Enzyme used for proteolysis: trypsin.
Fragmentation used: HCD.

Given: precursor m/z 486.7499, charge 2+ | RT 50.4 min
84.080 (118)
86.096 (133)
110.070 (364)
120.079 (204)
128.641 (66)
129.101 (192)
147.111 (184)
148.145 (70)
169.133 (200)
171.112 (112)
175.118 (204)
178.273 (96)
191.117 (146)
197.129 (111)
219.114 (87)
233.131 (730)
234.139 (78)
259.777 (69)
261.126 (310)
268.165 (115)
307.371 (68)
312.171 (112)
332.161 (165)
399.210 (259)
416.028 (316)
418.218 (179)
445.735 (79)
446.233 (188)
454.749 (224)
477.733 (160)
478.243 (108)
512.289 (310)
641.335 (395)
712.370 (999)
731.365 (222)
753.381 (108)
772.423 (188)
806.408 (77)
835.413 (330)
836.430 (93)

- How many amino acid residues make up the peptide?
  8 residues long.

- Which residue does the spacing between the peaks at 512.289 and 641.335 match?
  A residue mass of 129.043, that of glutamate (E), matches the observed gap of 129.046.

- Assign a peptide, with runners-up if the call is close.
  M[+15.9949]LAELSHR (almost certain, 99%)

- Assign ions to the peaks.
  86.096 -> immonium L/I; 110.070 -> immonium H; 175.118 -> y(1); 197.129 -> b(2)-CH4SO; 233.131 -> a(2); 261.126 -> b(2); 268.165 -> b(3)-CH4SO; 312.171 -> y(5)-H2O++; 332.161 -> b(3); 399.210 -> y(3); 454.749 -> precursor-CH4SO++; 478.243 -> precursor-NH3++; 512.289 -> y(4); 641.335 -> y(5); 712.370 -> y(6)

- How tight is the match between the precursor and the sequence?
  The calculated m/z is 486.7502, so the error is -0.6 ppm.

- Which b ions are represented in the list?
  b2 and b3.

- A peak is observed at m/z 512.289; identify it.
  The ion y(4) gives the peak at m/z 512.289; it corresponds to the last 4 residues (LSHR), charge 1+.

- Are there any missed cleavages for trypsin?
  It has none.